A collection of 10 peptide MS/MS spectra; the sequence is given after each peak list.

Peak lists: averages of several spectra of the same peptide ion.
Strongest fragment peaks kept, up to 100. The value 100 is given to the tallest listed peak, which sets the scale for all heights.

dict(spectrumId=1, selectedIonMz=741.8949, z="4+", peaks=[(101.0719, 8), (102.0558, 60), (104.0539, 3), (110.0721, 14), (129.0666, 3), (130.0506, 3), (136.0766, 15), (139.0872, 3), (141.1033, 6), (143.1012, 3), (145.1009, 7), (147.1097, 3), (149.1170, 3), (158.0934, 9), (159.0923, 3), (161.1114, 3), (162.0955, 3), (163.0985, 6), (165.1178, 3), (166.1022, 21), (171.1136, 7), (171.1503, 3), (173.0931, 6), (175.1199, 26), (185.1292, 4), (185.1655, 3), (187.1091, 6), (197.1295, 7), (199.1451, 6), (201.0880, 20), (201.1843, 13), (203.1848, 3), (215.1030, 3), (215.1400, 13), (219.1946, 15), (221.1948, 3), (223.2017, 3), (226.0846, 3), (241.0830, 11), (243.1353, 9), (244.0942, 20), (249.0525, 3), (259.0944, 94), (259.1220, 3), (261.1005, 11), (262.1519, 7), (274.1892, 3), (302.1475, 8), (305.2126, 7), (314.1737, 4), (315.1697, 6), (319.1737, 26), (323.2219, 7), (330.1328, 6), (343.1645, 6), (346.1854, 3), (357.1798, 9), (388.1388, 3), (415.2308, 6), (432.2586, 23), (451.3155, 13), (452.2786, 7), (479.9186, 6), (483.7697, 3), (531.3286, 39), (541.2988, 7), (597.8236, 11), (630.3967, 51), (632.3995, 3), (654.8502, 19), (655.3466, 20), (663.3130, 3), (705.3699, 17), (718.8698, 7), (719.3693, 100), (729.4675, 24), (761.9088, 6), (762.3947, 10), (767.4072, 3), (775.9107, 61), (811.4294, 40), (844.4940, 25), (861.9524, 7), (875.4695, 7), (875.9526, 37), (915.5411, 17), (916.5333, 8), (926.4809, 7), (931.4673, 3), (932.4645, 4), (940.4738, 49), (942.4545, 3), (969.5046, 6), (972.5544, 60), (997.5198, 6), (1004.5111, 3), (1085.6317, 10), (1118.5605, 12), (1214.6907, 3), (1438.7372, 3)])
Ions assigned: 101.0719 is int. GA-CO | 102.0558 is imm(E) | 129.0666 is int. GA | 158.0934 is y1-NH3 | 171.1136 is int. LG | 171.1503 is int. VV-CO | 173.0931 is int. AE-CO | 175.1199 is y1 | 185.1292 is int. LA | 187.1091 is int. SV | 199.1451 is int. VV | 201.0880 is int. AE | 215.1030 is int. DV | 215.1400 is int. EL-CO | 226.0846 is int. NE-H2O | 241.0830 is int. EE-H2O | 243.1353 is int. EL | 244.0942 is int. NE | 259.0944 is int. EE | 262.1519 is y2 | 302.1475 is y3-NH3 | 305.2126 is cleaved tag | 314.1737 is int. ELA | 319.1737 is y3 | 330.1328 is int. AEE | 343.1645 is int. EVN | 357.1798 is int. NEL | 415.2308 is y4-NH3 | 432.2586 is y4 | 452.2786 is b1 | 483.7697 is b6++ | 531.3286 is y5 | 597.8236 is b8++ | 630.3967 is y6 | 654.8502 is b9++ | 655.3466 is b9++ isotope | 719.3693 is b10++ | 729.4675 is y7 | 767.4072 is b11-NH3++ | 775.9107 is b11++ | 811.4294 is b12++ | 844.4940 is y8 | 875.9526 is b13++ | 915.5411 is y9 | 916.5333 is y9 isotope | 931.4673 is b14-H2O++ | 940.4738 is b14++ | 972.5544 is y10 | 1085.6317 is y11 | 1118.5605 is b18++ | 1214.6907 is y12
Proposed peptide: (+304.21)-FGSVRDEVNELAEELGADVVVIGSR
P(correct): 0.99
Theoretical neutral mass: 2963.5507 Da
Share of listed intensity explained: 77%

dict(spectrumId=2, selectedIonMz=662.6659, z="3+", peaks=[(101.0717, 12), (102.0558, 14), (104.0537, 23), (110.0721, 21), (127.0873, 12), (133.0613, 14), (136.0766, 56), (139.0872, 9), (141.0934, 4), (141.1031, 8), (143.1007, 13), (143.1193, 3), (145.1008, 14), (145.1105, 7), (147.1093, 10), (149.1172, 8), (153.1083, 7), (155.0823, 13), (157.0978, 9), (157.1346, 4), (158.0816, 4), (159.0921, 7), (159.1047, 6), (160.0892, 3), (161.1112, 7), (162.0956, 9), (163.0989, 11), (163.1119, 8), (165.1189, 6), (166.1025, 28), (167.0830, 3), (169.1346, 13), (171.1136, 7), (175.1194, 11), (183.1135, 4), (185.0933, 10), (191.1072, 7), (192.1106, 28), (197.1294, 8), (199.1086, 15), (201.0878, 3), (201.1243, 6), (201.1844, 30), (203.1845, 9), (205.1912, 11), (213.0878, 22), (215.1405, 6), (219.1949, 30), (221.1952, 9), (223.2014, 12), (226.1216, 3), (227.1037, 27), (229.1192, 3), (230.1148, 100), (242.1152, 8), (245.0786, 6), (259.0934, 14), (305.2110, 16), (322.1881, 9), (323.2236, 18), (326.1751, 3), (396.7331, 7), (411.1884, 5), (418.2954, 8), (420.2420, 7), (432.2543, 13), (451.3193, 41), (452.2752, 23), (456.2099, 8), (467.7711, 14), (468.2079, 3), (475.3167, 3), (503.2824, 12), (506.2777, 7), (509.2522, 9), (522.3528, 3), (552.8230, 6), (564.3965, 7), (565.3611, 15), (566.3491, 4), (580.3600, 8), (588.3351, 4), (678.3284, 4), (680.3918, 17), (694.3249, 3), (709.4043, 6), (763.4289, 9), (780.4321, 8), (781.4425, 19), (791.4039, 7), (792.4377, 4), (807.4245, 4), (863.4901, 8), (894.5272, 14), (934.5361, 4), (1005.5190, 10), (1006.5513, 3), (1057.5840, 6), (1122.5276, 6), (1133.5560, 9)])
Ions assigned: 102.0558 is imm(E) | 104.0537 is imm(M) | 133.0613 is y1 | 136.0766 is imm(Y) | 213.0878 is y2-NH3 | 230.1148 is y2 | 242.1152 is int. GPS | 305.2110 is cleaved tag | 411.1884 is int. PSPE | 452.2752 is b1 | 456.2099 is y4 | 565.3611 is b2 | 680.3918 is b3 | 763.4289 is b4-H2O | 781.4425 is b4 | 894.5272 is b5 | 1057.5840 is b6
Proposed peptide: (+304.21)-FLN(+0.98)TLYTMGPSPEPN
P(correct): 0.99
Theoretical neutral mass: 1984.9759 Da
Share of listed intensity explained: 32%

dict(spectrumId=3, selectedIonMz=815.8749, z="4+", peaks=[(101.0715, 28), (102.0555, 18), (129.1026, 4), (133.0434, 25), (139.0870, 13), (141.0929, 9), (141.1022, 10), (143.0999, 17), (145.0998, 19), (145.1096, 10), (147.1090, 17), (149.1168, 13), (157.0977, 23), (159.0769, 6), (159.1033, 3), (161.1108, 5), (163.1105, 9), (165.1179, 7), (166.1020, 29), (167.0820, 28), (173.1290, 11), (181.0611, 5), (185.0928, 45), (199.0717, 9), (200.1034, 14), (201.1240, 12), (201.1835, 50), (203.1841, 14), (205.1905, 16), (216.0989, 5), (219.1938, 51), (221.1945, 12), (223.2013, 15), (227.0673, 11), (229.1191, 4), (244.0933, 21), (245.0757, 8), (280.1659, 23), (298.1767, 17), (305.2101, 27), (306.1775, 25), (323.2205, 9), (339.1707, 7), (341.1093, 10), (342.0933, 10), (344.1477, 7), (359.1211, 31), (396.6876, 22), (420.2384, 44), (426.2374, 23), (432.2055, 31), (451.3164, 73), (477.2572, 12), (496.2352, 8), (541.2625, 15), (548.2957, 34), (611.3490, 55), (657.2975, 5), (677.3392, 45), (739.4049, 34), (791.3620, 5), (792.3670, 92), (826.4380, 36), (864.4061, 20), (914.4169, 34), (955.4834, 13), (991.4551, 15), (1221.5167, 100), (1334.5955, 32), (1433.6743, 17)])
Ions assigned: 101.0715 is imm(Q) | 102.0555 is imm(E) | 133.0434 is imm(C(cam)) | 157.0977 is int. PS-CO | 167.0820 is int. PS-H2O | 173.1290 is int. SI-CO | 185.0928 is int. PS | 200.1034 is int. AQ | 201.1240 is int. SI | 216.0989 is int. SGA | 227.0673 is int. ED-H2O | 229.1191 is int. DL | 244.0933 is int. QD | 245.0757 is int. ED | 280.1659 is int. PSI-H2O | 298.1767 is int. PSI | 305.2101 is cleaved tag | 306.1775 is y2++ | 344.1477 is int. DDL | 359.1211 is int. QDD | 420.2384 is b1 | 426.2374 is int. PSIQ | 451.3164 is y1 | 477.2572 is b2 | 541.2625 is int. PSIQD | 548.2957 is b3 | 611.3490 is y2 | 677.3392 is b4 | 739.4049 is y4 | 792.3670 is b5 | 826.4380 is y5 | 914.4169 is y14++ | 955.4834 is y6 | 991.4551 is b7 | 1221.5167 is b9 | 1334.5955 is b10 | 1433.6743 is b11
Proposed peptide: (+304.21)-DGAEDAQDDLVPSIQDDGC(+57.02)ESGAC(+57.02)K(+304.21)
P(correct): 0.99
Theoretical neutral mass: 3259.4706 Da
Share of listed intensity explained: 69%

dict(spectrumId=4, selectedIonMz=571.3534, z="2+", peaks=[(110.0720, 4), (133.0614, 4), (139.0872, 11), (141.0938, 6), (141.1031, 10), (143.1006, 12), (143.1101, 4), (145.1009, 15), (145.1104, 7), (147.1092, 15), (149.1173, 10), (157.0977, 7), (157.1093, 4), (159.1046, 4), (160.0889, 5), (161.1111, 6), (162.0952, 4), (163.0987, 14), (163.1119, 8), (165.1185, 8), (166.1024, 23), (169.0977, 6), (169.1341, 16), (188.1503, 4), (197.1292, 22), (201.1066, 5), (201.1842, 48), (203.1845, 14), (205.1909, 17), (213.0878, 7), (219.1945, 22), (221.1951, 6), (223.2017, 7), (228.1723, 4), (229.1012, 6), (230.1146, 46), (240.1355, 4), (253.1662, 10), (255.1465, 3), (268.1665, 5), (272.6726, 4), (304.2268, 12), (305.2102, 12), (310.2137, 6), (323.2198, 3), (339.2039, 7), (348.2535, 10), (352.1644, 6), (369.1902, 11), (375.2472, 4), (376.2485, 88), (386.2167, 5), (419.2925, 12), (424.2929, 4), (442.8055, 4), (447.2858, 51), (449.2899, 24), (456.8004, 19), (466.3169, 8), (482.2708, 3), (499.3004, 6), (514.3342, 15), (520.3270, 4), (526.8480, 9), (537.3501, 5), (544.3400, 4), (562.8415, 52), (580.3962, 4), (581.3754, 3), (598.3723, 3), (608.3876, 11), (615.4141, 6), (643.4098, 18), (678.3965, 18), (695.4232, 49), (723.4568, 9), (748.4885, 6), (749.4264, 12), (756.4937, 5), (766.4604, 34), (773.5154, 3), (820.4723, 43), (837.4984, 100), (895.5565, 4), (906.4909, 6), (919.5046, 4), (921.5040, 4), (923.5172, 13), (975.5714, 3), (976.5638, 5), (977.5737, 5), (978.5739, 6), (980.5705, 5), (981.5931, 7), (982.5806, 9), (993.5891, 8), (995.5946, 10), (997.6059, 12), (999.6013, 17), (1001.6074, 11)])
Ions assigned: 133.0614 is y1 | 213.0878 is y2-NH3 | 230.1146 is y2 | 268.1665 is int. APV | 305.2102 is cleaved tag | 310.2137 is int. PVI | 348.2535 is a1 | 369.1902 is y3-NH3 | 376.2485 is b1 | 386.2167 is y3 | 419.2925 is a2 | 447.2858 is b2 | 456.8004 is b6++ | 466.3169 is int. PVIR | 482.2708 is y4-NH3 | 499.3004 is y4 | 544.3400 is b3 | 562.8415 is precursor-NH3++ | 598.3723 is y5 | 615.4141 is a4 | 643.4098 is b4 | 678.3965 is y6-NH3 | 695.4232 is y6 | 749.4264 is y7-NH3 | 756.4937 is b5 | 766.4604 is y7
Proposed peptide: (+304.21)-AAPVIRPN
P(correct): 0.99
Theoretical neutral mass: 1140.6922 Da
Share of listed intensity explained: 39%

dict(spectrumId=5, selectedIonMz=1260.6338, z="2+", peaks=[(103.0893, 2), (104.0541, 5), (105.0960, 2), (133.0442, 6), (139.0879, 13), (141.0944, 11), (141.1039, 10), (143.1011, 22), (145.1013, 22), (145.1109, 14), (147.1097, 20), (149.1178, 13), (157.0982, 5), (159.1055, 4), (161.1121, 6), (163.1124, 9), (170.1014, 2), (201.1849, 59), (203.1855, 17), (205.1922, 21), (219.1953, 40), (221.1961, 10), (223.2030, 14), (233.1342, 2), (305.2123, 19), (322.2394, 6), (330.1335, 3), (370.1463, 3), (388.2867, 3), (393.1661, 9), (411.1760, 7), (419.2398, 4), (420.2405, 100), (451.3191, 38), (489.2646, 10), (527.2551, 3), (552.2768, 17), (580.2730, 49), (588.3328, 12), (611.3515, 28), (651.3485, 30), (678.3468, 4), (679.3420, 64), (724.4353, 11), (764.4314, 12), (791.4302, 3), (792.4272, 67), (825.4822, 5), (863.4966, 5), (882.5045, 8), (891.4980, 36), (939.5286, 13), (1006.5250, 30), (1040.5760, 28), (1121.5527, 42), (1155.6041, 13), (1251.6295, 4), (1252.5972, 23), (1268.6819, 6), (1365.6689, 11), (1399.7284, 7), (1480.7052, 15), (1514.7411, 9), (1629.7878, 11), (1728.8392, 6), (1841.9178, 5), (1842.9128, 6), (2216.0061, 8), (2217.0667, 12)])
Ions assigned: 104.0541 is imm(M) | 133.0442 is imm(C(cam)) | 305.2123 is cleaved tag | 330.1335 is int. VDD | 420.2405 is b1 | 451.3191 is y1 | 552.2768 is a2 | 580.2730 is b2 | 611.3515 is y2 | 651.3485 is a3 | 679.3420 is b3 | 724.4353 is y3 | 764.4314 is a4 | 792.4272 is b4 | 825.4822 is y4 | 863.4966 is a5 | 882.5045 is y5 | 891.4980 is b5 | 939.5286 is y6 | 1006.5250 is b6 | 1040.5760 is y7 | 1121.5527 is b7 | 1155.6041 is y8 | 1251.6295 is precursor-H2O++ | 1252.5972 is b8 | 1268.6819 is y9 | 1365.6689 is b9 | 1399.7284 is y10 | 1480.7052 is b10 | 1514.7411 is y11 | 1629.7878 is y12 | 1728.8392 is y13 | 1841.9178 is y14 | 1842.9128 is y14 isotope
Proposed peptide: (+304.21)-DC(+57.02)VLVDDMIDTGGTLC(+57.02)K(+304.21)
P(correct): 0.99
Theoretical neutral mass: 2519.2531 Da
Share of listed intensity explained: 65%

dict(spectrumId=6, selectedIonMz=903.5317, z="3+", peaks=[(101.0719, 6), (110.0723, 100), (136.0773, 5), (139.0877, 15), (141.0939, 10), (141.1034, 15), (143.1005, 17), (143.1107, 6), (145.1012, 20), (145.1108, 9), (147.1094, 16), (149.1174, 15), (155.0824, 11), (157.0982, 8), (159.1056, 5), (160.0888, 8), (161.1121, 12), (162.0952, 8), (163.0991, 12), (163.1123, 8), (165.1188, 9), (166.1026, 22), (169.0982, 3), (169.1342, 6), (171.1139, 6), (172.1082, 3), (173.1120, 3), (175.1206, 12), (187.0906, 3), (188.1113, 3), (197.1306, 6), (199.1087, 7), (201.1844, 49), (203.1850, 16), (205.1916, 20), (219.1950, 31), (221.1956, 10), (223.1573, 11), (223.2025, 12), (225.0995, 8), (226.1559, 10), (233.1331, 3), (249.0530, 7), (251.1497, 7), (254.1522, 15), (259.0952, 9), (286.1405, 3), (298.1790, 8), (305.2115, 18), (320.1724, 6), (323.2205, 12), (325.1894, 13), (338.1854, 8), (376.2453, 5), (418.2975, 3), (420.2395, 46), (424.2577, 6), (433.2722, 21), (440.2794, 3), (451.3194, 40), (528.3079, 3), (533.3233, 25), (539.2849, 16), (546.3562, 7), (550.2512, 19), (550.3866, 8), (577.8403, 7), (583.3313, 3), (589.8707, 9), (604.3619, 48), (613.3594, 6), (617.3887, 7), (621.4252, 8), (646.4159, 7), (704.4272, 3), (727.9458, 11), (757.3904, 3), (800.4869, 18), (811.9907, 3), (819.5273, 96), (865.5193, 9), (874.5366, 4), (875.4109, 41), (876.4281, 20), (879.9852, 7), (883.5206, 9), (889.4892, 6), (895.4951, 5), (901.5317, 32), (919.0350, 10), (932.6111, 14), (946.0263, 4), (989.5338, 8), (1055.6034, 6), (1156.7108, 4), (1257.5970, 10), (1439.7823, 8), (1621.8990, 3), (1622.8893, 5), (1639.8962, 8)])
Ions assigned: 110.0723 is imm(H) | 254.1522 is int. PGV | 286.1405 is int. AVD | 298.1790 is int. PVT | 305.2115 is cleaved tag | 320.1724 is int. LSH-H2O | 325.1894 is int. PGVA | 338.1854 is int. LSH | 420.2395 is b1 | 424.2577 is int. PGVAV | 451.3194 is y1 | 533.3233 is b2 | 539.2849 is int. PGVAVD | 550.3866 is y2 | 604.3619 is b3 | 621.4252 is y3 | 800.4869 is b5 | 819.5273 is y5 | 879.9852 is b15-H2O++ | 883.5206 is b6-H2O | 901.5317 is b6 | 932.6111 is y6 | 1055.6034 is b8 | 1156.7108 is y8 | 1621.8990 is b14-H2O | 1622.8893 is b14-H2O isotope
Proposed peptide: (+304.21)-DIAPVTPGVAVDLSHIPTAVK(+304.21)
P(correct): 0.99
Theoretical neutral mass: 2707.5734 Da
Share of listed intensity explained: 43%

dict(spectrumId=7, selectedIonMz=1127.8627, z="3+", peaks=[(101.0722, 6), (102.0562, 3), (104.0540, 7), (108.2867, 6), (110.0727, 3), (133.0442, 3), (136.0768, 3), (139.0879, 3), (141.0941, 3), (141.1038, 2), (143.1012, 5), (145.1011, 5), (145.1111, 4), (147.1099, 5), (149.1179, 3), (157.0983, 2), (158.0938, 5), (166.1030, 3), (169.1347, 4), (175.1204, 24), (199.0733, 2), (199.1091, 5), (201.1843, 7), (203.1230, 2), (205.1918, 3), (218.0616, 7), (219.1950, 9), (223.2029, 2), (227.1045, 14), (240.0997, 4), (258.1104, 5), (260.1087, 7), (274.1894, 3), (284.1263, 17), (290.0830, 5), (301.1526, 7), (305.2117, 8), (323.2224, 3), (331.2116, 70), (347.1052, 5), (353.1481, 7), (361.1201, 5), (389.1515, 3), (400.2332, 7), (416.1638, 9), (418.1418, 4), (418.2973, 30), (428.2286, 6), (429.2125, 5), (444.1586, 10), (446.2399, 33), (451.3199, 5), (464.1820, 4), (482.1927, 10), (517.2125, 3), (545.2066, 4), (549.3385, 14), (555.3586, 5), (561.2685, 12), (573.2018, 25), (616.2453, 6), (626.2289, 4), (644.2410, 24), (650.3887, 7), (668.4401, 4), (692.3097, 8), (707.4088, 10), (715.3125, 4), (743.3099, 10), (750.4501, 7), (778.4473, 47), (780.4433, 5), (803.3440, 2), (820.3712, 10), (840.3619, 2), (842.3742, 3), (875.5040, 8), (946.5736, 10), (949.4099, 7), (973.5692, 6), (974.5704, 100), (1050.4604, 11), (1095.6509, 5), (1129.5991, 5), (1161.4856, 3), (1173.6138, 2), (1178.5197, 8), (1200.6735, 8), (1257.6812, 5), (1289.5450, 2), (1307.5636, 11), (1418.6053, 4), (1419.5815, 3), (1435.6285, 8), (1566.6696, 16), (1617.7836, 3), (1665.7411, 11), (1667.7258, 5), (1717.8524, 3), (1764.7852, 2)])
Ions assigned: 101.0722 is imm(Q) | 102.0562 is imm(E) | 104.0540 is imm(M) | 133.0442 is imm(C(cam)) | 157.0983 is int. GV | 158.0938 is y1-NH3 | 175.1204 is y1 | 199.1091 is int. PE-CO | 218.0616 is int. GC(+57.02) | 227.1045 is int. PE | 240.0997 is int. QE-H2O | 258.1104 is int. QE | 260.1087 is int. MQ | 274.1894 is y2 | 284.1263 is int. PEG | 290.0830 is int. C(+57.02)E | 305.2117 is cleaved tag | 331.2116 is y3 | 347.1052 is int. EGC(+57.02) | 361.1201 is int. C(+57.02)EA | 389.1515 is int. MQE | 418.1418 is int. GC(+57.02)EA | 418.2973 is b1 | 428.2286 is y4-H2O | 429.2125 is y4-NH3 | 444.1586 is int. PEGC(+57.02) | 446.2399 is y4 | 517.2125 is y9-NH3++ | 549.3385 is b2 | 561.2685 is y5 | 573.2018 is int. PEGC(+57.02)E | 644.2410 is int. PEGC(+57.02)EA | 650.3887 is b3 | 692.3097 is y6 | 707.4088 is b4 | 750.4501 is a5 | 778.4473 is b5 | 803.3440 is y7-NH3 | 820.3712 is y7 | 875.5040 is b6 | 946.5736 is a7 | 949.4099 is y8 | 974.5704 is b7 | 1050.4604 is y9 | 1161.4856 is y10-NH3 | 1178.5197 is y10 | 1200.6735 is b9 | 1257.6812 is b10 | 1289.5450 is y11-H2O | 1307.5636 is y11 | 1418.6053 is y12-NH3 | 1435.6285 is y12 | 1566.6696 is y13 | 1617.7836 is b13 | 1665.7411 is y14 | 1764.7852 is y15
Proposed peptide: (+304.21)-IMTGAPVPEGC(+57.02)EAVVMQEQTEQMDN(+0.98)GVR
P(correct): 0.99
Theoretical neutral mass: 3380.5664 Da
Share of listed intensity explained: 77%

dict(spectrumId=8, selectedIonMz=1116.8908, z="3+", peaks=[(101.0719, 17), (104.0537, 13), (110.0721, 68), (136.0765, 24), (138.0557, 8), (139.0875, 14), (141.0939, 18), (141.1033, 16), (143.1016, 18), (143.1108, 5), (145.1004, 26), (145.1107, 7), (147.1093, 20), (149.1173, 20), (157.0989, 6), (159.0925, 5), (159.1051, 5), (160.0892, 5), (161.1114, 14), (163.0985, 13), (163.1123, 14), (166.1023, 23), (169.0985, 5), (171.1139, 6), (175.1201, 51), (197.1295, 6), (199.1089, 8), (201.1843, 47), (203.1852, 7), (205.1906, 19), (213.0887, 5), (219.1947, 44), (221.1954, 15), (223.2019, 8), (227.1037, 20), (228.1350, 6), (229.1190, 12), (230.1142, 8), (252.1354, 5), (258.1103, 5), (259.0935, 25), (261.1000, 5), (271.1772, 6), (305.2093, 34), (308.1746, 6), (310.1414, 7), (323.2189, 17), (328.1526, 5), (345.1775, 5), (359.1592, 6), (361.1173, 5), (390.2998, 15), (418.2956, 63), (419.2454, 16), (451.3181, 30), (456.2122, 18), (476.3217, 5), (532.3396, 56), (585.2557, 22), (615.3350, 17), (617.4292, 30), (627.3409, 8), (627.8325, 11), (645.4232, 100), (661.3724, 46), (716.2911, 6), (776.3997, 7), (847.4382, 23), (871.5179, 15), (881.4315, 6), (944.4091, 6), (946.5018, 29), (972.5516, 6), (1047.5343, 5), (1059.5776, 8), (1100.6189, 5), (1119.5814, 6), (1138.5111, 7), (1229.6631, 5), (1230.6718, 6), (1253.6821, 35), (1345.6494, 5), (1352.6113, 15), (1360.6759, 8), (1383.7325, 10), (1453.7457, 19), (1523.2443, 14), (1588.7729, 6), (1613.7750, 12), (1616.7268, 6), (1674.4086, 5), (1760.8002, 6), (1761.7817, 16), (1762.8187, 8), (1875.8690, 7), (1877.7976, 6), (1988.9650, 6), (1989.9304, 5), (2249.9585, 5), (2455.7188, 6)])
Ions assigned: 101.0719 is imm(Q) | 104.0537 is imm(M) | 110.0721 is imm(H) | 171.1139 is int. GI | 175.1201 is y1 | 199.1089 is int. PE-CO | 227.1037 is int. PE | 228.1350 is int. GGI | 229.1190 is int. LD | 230.1142 is int. TQ | 258.1103 is int. QE | 271.1772 is y2-NH3 | 305.2093 is cleaved tag | 308.1746 is int. HGI | 310.1414 is int. PET-H2O | 328.1526 is int. PET | 359.1592 is int. ETQ | 361.1173 is int. C(+57.02)AE | 390.2998 is a1 | 418.2956 is b1 | 419.2454 is y3 | 456.2122 is int. PETQ | 532.3396 is b3 | 585.2557 is int. PETQE | 617.4292 is a4 | 627.3409 is y11++ | 627.8325 is y11++ isotope | 645.4232 is b4 | 661.3724 is y5 | 716.2911 is int. PETQEM | 776.3997 is y6 | 847.4382 is y7 | 871.5179 is b6 | 946.5018 is y8 | 972.5516 is b7 | 1059.5776 is y9 | 1100.6189 is b8 | 1229.6631 is b9 | 1230.6718 is b9 isotope | 1253.6821 is y11 | 1352.6113 is y23++ | 1360.6759 is b10 | 1453.7457 is y13 | 1588.7729 is b12 | 1613.7750 is y14 | 1760.8002 is y15 | 1875.8690 is y16 | 1988.9650 is y17
Proposed peptide: (+304.21)-IGGIPETQEMLDFC(+57.02)AEHGIVADIEMIR
P(correct): 0.99
Theoretical neutral mass: 3347.6507 Da
Share of listed intensity explained: 58%

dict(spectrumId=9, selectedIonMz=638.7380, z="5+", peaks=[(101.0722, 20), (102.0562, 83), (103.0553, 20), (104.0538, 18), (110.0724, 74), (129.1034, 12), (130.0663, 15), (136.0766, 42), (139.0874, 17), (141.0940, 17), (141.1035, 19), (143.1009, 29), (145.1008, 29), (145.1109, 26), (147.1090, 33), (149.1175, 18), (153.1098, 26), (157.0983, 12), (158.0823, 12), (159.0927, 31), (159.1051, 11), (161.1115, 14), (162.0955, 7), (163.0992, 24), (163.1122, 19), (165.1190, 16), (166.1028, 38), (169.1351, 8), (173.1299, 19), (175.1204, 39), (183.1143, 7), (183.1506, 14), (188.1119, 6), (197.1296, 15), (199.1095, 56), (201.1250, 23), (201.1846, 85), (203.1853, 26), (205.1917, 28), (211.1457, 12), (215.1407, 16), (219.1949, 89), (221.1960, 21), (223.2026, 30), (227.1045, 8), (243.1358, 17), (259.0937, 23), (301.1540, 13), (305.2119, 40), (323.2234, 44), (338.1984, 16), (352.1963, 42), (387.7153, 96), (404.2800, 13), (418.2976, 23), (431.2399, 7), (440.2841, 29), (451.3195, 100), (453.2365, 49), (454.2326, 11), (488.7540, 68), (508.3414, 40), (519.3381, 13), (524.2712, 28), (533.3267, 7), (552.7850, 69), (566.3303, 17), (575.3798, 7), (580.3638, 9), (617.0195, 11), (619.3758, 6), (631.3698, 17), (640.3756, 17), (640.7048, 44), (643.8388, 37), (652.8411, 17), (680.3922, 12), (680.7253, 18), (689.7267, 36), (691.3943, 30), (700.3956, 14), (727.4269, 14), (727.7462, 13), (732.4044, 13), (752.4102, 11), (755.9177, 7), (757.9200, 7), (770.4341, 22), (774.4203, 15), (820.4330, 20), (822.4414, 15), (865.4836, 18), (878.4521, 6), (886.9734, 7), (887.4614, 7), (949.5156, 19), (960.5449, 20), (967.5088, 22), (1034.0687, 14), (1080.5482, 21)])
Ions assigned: 101.0722 is imm(Q) | 102.0562 is imm(E) | 104.0538 is imm(M) | 110.0724 is imm(H) | 175.1204 is y1 | 305.2119 is cleaved tag | 352.1963 is b4++ | 387.7153 is b5++ | 431.2399 is y3 | 453.2365 is b6++ | 488.7540 is b7++ | 524.2712 is b8++ | 552.7850 is b9++ | 566.3303 is b3 | 643.8388 is b11-H2O++ | 652.8411 is b11++ | 691.3943 is y5 | 700.3956 is y8++ | 757.9200 is y9++ | 774.4203 is b5 | 820.4330 is y6 | 822.4414 is y10++ | 878.4521 is y11-NH3++ | 886.9734 is y11++ | 887.4614 is b6-H2O | 967.5088 is y7
Proposed peptide: (+304.21)-FGGHAMAAGLSLEEDK(+304.21)FELFQQR
P(correct): 0.99
Theoretical neutral mass: 3188.6538 Da
Share of listed intensity explained: 34%

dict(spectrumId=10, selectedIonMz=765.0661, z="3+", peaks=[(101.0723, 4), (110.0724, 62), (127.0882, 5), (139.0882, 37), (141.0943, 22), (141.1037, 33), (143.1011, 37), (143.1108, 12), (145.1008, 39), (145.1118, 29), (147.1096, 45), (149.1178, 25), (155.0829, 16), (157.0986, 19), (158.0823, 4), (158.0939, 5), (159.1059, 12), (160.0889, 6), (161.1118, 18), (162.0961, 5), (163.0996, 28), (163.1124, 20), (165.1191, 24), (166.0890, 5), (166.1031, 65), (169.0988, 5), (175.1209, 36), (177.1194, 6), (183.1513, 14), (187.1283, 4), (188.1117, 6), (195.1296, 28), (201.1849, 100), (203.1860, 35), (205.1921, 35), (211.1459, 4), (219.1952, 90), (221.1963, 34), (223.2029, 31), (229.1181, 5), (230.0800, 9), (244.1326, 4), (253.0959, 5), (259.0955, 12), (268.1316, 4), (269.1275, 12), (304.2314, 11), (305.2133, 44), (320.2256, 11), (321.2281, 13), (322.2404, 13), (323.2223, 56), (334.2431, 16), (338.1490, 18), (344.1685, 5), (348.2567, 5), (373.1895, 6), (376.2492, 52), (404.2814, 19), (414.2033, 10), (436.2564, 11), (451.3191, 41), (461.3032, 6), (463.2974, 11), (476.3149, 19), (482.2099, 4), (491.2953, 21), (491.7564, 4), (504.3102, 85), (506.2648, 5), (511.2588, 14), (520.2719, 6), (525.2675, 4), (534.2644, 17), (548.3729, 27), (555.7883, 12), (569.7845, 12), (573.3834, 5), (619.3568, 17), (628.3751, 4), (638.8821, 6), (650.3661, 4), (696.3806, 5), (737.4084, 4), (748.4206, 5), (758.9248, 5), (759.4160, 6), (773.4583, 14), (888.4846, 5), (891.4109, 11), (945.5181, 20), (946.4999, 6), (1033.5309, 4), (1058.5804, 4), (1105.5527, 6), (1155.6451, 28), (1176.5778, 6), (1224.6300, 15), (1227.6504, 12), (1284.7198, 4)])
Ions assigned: 110.0724 is imm(H) | 158.0939 is y1-NH3 | 175.1209 is y1 | 195.1296 is y3++ | 305.2133 is cleaved tag | 348.2567 is a1 | 376.2492 is b1 | 525.2675 is b8-H2O++ | 534.2644 is b8++ | 569.7845 is b9++ | 573.3834 is y5 | 773.4583 is y7 | 888.4846 is y8 | 945.5181 is y9 | 1058.5804 is y10 | 1155.6451 is y11
Proposed peptide: (+304.21)-AGTHDSHGAPLGDAEIALTR
P(correct): 0.99
Theoretical neutral mass: 2292.1765 Da
Share of listed intensity explained: 19%

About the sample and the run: The sample material stems from Escherichia coli. The experiment used HCD for fragmentation.